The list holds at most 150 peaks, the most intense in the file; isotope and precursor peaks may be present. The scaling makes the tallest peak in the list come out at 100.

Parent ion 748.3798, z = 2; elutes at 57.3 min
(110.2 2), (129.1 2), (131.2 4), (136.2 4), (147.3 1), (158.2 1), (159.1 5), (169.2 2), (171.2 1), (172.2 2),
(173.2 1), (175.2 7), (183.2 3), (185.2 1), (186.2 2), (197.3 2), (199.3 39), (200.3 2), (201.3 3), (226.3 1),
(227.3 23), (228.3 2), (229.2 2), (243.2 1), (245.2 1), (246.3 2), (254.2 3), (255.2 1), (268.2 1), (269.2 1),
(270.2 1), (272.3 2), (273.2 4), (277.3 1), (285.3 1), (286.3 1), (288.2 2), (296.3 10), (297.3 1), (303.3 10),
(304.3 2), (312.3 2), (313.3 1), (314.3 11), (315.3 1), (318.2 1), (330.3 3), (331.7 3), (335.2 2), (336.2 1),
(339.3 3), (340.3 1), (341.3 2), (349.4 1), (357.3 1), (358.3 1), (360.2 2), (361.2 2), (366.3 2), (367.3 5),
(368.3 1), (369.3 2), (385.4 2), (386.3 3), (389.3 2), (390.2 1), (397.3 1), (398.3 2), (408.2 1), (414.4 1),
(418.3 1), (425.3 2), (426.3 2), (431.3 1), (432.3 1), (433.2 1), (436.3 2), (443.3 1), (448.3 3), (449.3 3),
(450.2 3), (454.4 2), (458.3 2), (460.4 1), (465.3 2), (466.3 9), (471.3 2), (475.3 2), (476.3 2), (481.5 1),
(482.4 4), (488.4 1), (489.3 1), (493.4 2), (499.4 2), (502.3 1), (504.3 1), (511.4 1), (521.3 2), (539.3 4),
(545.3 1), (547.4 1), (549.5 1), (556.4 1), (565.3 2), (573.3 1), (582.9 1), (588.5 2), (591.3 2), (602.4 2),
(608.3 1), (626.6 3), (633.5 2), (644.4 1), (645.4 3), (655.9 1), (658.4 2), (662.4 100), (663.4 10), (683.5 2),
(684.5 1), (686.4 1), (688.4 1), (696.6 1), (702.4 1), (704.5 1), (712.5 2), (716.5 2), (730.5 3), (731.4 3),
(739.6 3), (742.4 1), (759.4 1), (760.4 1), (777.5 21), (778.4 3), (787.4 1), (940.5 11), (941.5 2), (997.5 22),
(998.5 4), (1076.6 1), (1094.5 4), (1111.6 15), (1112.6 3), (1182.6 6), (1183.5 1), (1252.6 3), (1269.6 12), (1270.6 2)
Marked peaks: 175.2: y1 | 303.3: y3 | 466.3: y4 | 565.3: y5 | 662.4: y6 | 777.5: y7 | 389.3: y7^2+ | 940.5: y8 | 997.5: y9 | 1111.6: y10 | 1182.6: y11 | 1269.6: y12 | 227.3: b2 | 314.3: b3 | 448.3: y4-H2O | 645.4: y6-NH3 | 1094.5: y10-NH3 | 1252.6: y12-NH3 | 296.3: b3-H2O | 367.3: b4-H2O | 482.4: b5-NH3 | 539.3: b6-NH3 | 199.3: a2 | 739.6: precursor-H2O^2+ | 136.2: Y immonium | 368.3: b4-H2O isotope | 663.4: y6 isotope | 778.4: y7 isotope | 941.5: y8 isotope | 998.5: y9 isotope | 1112.6: y10 isotope | 1183.5: y11 isotope | 1270.6: y12 isotope
Best hit: LLSANGYDPVYGAR
Assignment confidence: 0.99
Could also be: none found
Calculated mass: 1494.7467 Da
Precursor neutral mass: 1494.745 Da

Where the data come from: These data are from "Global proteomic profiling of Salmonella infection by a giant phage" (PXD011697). Sample origin: Salmonella phage SPN3US. The sample: material: cells; medium: M9CA medium with glucose. The proteins underwent trypsin digestion. MS instrument: Orbitrap Fusion Lumos. The fragment scans are low resolution (about ±0.5 m/z).